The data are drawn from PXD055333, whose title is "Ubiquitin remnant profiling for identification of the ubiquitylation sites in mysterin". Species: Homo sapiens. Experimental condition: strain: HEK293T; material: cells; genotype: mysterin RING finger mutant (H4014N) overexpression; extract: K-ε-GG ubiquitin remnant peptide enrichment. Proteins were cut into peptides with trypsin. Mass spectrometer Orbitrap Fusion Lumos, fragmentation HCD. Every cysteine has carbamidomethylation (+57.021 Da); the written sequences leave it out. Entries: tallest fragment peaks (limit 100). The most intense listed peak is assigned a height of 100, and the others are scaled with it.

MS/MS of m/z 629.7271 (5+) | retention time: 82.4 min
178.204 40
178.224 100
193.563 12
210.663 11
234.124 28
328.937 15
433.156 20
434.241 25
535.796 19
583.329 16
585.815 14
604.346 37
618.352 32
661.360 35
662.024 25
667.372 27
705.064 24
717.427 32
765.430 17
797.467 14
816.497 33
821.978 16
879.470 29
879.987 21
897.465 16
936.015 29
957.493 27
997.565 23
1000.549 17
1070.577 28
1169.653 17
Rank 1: MWDLSSNQAIQIAQHDAPVK(gg)TIHWIK (60%)
Measured neutral mass: 3143.599 Da
Matched peaks:
- y15++, 936.015
- y14++, 879.470
- b3, 433.156
- y4, 583.329
- y6, 797.467